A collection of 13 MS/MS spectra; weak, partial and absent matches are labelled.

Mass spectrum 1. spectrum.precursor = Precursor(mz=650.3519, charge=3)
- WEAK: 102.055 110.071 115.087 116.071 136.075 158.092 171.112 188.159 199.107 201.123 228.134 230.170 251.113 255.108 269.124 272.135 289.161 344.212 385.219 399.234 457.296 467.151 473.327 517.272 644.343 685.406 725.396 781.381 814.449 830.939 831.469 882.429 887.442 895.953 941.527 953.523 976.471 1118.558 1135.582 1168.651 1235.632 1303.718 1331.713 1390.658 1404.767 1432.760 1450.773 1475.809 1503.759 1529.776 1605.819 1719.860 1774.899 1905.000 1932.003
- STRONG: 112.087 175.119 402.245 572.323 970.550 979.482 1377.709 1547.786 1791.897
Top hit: no confident match

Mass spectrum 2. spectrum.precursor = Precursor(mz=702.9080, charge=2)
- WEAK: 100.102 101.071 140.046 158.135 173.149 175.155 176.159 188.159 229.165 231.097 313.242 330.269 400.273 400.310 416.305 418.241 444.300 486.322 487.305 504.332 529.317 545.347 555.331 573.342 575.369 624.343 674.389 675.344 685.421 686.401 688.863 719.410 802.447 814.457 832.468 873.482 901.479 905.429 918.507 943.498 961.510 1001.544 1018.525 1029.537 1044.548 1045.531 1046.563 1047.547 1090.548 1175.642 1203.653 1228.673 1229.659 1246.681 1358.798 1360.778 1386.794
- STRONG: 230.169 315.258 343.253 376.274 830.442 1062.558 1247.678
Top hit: [+229.1629]-LTEEQAQK[+229.1629] (high)
Fragment matches: Q immonium (101.07), tag ion (230.17), TE internal (231.10), a1 (315.26), b1 (343.25), y1 (376.27), a2 (416.31), b2 (444.30), y2-H2O (486.32), y2-NH3 (487.31), y2 (504.33), a3 (545.35), b3-H2O (555.33), b3 (573.34), y3 (575.37), y4-H2O (685.42), y4-NH3 (686.40), a5 (802.45), y5-H2O (814.46), b5 (830.44), y5 (832.47), a6 (873.48), b6 (901.48), y6-H2O (943.50), y6 (961.51), a7 (1001.54), b7 (1029.54), y7-H2O (1044.55), y7-NH3 (1045.53), y7 (1062.56)

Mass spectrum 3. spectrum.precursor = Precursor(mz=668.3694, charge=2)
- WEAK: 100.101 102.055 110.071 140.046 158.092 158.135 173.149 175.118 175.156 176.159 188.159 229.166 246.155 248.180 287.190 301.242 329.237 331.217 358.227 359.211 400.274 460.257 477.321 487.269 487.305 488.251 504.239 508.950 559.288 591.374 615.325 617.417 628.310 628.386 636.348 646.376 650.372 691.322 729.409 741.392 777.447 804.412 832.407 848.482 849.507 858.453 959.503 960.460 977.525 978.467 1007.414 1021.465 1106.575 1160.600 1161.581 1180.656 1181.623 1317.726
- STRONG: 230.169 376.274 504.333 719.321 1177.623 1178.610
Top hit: [+229.1629]-EEAC[+57.0215]IQK[+229.1629] (high)
Fragment matches: E immonium (102.06), tag ion (230.17), a1 (331.22), b1 (359.21), y1 (376.27), a2 (460.26), y2-NH3 (487.31), b2 (488.25), y2 (504.33), b3 (559.29), y3 (617.42), a4 (691.32), b4 (719.32), y4 (777.45), a5 (804.41), b5 (832.41), y5 (848.48), b6 (960.46), y6 (977.53)

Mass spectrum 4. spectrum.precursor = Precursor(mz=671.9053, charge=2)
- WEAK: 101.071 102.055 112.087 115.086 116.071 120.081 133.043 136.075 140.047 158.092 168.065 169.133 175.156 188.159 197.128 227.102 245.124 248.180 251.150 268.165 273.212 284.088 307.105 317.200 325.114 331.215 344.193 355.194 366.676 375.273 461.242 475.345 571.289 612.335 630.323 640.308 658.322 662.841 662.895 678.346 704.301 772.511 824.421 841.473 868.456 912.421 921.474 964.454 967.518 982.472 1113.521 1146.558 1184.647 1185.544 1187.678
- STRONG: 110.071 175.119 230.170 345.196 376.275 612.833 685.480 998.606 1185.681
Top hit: [+229.1629]-DPESPIVK[+229.1629] (moderate)
Fragment matches: E immonium (102.06), tag ion (230.17), a1 (317.20), b1 (345.20), y1 (376.28), y2 (475.35), b3 (571.29), a4 (630.32), b4-H2O (640.31), b4 (658.32), precursor-H2O++ (662.90), y4 (685.48), y5 (772.51), b6 (868.46), y7 (998.61)

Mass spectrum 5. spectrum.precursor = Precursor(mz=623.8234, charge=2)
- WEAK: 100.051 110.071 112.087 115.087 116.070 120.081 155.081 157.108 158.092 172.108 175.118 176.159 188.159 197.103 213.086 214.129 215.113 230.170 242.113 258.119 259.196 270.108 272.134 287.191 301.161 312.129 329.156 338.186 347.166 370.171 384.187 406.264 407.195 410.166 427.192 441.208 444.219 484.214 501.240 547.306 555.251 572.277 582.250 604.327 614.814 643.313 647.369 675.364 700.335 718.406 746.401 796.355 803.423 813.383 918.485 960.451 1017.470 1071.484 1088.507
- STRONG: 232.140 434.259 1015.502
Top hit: no reliable match

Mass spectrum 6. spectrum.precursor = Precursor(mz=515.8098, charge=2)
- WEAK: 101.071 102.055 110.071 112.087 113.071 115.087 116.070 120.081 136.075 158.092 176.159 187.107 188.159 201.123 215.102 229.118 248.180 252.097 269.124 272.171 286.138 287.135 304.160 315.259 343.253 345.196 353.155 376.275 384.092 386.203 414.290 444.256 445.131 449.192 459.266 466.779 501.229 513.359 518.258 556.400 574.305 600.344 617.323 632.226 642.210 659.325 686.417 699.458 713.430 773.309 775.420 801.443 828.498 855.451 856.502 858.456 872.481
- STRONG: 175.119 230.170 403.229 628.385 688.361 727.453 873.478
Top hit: [+229.1629]-LAVDVER (high)
Fragment matches: E immonium (102.06), R-NH3 immonium (112.09), y1-NH3 (158.09), y1 (175.12), VD-CO internal (187.11), VE-CO internal (201.12), VD internal (215.10), VE internal (229.12), tag ion (230.17), AVD internal (286.14), y2-NH3 (287.14), y2 (304.16), a1 (315.26), b1 (343.25), y3-NH3 (386.20), y3 (403.23), b2 (414.29), y4-NH3 (501.23), b3 (513.36), y4 (518.26), y5 (617.32), b4 (628.39), y6 (688.36), a5 (699.46), b5 (727.45), a6 (828.50), b6 (856.50)

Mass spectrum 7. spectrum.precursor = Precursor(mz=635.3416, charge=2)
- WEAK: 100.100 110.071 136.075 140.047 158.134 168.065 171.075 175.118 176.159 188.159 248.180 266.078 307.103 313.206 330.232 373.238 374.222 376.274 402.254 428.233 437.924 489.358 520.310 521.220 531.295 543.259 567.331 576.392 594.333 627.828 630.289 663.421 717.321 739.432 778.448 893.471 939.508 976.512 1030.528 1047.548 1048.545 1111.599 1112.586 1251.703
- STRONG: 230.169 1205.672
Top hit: [+229.1629]-M[+15.9949]DDSSLK[+229.1629] (high)
Fragment matches: tag ion (230.17), y1 (376.27), b2-CH4SO (428.23), y2 (489.36), b3-CH4SO (543.26), y3 (576.39), b4-CH4SO (630.29), y4 (663.42), b5-CH4SO (717.32), y5 (778.45), y6 (893.47)

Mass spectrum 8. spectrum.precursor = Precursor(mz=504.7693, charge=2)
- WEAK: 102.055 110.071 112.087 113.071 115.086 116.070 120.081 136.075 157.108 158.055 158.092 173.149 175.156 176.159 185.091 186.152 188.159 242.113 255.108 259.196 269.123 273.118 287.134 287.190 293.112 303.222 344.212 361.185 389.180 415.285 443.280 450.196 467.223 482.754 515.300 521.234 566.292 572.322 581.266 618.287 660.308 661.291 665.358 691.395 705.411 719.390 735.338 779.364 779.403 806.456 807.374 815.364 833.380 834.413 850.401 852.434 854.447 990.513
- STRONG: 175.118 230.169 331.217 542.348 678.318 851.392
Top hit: [+229.1629]-TPSGFDR (high)
Fragment matches: R-NH3 immonium (112.09), F immonium (120.08), y1-H2O (157.11), y1-NH3 (158.09), y1 (175.12), PS internal (185.09), tag ion (230.17), PSG internal (242.11), y2-NH3 (273.12), a1 (303.22), b1 (331.22), PSGF internal (389.18), b3 (515.30), b4 (572.32), y5 (581.27), y6-H2O (660.31), y6-NH3 (661.29), y6 (678.32), a5 (691.40), b5 (719.39), b6 (834.41)

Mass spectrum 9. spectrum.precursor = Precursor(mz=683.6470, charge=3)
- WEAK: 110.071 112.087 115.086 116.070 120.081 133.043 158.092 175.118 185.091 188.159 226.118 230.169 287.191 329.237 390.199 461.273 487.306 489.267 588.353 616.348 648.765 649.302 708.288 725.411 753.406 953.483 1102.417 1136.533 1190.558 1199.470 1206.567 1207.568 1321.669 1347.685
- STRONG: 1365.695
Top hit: [+229.1629]-VASEHPPSC[+57.0215]FAGC[+57.0215]GGMR (very high)
Fragment matches: H immonium (110.07), R-NH3 immonium (112.09), F immonium (120.08), C(cam) immonium (133.04), y1-NH3 (158.09), y1 (175.12), tag ion (230.17), b1 (329.24), b3 (487.31), a4 (588.35), b4 (616.35), y12++ (648.77), y7 (708.29), a5 (725.41), b5 (753.41), y10 (1102.42), y11 (1199.47)

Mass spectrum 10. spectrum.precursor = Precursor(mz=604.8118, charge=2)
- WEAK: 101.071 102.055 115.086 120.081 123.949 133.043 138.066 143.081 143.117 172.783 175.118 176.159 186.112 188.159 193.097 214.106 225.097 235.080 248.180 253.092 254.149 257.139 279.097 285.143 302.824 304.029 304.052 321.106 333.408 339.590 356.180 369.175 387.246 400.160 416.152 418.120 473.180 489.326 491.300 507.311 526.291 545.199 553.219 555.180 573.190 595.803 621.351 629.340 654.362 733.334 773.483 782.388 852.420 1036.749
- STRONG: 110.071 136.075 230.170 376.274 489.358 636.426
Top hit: no reliable match

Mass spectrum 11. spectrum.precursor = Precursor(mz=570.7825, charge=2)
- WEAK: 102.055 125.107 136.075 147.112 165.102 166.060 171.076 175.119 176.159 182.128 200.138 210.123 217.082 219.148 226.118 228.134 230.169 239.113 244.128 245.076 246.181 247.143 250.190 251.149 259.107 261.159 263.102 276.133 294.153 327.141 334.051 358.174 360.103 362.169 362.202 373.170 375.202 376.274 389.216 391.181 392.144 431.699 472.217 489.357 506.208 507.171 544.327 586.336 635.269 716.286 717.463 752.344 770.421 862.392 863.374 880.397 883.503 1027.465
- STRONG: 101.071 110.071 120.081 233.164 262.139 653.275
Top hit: unidentified

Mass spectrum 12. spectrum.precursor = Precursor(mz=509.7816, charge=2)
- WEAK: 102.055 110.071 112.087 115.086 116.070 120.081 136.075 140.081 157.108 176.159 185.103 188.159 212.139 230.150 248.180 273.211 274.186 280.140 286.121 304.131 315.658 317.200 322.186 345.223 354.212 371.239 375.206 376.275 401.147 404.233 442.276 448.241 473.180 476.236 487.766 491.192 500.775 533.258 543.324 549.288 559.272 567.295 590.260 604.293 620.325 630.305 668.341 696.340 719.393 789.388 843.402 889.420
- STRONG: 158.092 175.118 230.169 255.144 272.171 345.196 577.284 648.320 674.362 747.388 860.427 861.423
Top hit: [+229.1629]-DMTAVPR (high)
Fragment matches: R-NH3 immonium (112.09), y1-H2O (157.11), y1-NH3 (158.09), y1 (175.12), tag ion (230.17), y2-NH3 (255.14), y2 (272.17), MTA-H2O internal (286.12), MTA internal (304.13), a1 (317.20), b1 (345.20), y3-NH3 (354.21), y3 (371.24), y4 (442.28), a2 (448.24), b2 (476.24), precursor-H2O++ (500.78), y5 (543.32), a3 (549.29), b3-H2O (559.27), b3 (577.28), a4 (620.33), b4-H2O (630.31), b4 (648.32), y6 (674.36), a5 (719.39), b5 (747.39)

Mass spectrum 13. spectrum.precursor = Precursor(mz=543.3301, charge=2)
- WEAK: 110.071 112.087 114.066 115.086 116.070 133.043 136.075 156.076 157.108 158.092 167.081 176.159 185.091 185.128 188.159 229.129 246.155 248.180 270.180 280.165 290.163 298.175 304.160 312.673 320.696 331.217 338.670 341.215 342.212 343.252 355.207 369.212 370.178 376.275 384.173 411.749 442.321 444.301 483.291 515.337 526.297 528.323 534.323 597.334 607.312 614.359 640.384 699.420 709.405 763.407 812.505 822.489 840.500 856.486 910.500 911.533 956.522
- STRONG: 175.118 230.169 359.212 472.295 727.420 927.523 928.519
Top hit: [+229.1629]-ELAPSIAR (high)
Fragment matches: R-NH3 immonium (112.09), y1-H2O (157.11), y1-NH3 (158.09), PS-H2O internal (167.08), y1 (175.12), PS internal (185.09), LA internal (185.13), y2-NH3 (229.13), tag ion (230.17), y2 (246.16), PSI-H2O internal (280.17), PSI internal (298.18), a1 (331.22), y3-NH3 (342.21), b1 (359.21), LAPS internal (369.21), a2 (444.30), b2 (472.30), a3 (515.34), y5-NH3 (526.30), precursor-H2O++ (534.32), y6-NH3 (597.33), y6 (614.36), b4 (640.38), a5 (699.42), b5-H2O (709.41), b5 (727.42), a6 (812.51), b6-H2O (822.49), b6 (840.50), b7 (911.53)

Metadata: Organism of origin: Nematostella vectensis. The study defines the extracellular matrix proteome (matrisome) of the sea anemone Nematostella vectensis and how it changes across life stages. Decellularized mesoglea from planula larvae (3 dpf), primary polyps (10 dpf) and adults was analysed in biological triplicates by TMT9plex quantitative proteomics with high pH fractionation. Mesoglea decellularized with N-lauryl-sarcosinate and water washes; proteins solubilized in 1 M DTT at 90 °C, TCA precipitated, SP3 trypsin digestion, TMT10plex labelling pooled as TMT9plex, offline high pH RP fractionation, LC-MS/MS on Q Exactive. Digestion was done with trypsin. The peptides were measured on Q Exactive.